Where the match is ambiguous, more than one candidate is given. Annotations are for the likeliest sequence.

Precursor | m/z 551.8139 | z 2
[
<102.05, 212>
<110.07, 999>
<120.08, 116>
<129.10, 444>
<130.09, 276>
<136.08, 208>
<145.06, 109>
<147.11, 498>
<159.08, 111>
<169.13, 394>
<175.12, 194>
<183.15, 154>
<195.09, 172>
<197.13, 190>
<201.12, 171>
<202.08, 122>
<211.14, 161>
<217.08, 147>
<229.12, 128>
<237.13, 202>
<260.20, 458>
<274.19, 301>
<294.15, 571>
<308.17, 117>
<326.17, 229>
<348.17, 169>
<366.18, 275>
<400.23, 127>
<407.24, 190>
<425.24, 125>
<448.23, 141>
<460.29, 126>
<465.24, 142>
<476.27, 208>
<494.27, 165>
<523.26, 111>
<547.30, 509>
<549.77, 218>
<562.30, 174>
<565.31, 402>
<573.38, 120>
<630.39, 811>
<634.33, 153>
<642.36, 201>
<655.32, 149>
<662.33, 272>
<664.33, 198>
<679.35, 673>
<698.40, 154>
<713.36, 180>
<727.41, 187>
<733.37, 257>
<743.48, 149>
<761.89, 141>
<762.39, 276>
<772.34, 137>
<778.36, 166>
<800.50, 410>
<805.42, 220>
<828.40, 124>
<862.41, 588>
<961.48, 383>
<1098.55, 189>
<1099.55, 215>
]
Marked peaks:
y1 +R	175.12
y4 +TIA	460.29
y5 +L	573.38
y6 +G	630.39
y7 +L	743.48
y8 +G	800.50
b2 +SG	145.06
b3 +G	202.08
Rank 1: SGGTGLGLTIAR - high
PTMs: none; Monoisotopic mass: 1101.6142 Da; Precursor mass error: -0.9 ppm; Backbone bonds with an ion: 8 of 11; Measured neutral mass: 1101.613 Da; Stretches of unproven order: S1-G2, T9-A11
Likely co-fragmented peptide: VGHISANPVEVHVEADASELK, 4+, precursor 551.03. Ions: y1 147.11, y2 260.20, b3 294.15, b4 407.24, b5 494.27, b6 565.31, y6 662.33, b7 679.35, y7 733.37, y8 862.41, y9 961.48, y10 1098.55

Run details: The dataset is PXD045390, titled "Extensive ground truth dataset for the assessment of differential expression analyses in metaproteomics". Cleavage enzyme: trypsin. The fragmentation method was HCD, and the measurements were made on Orbitrap Exploris 480.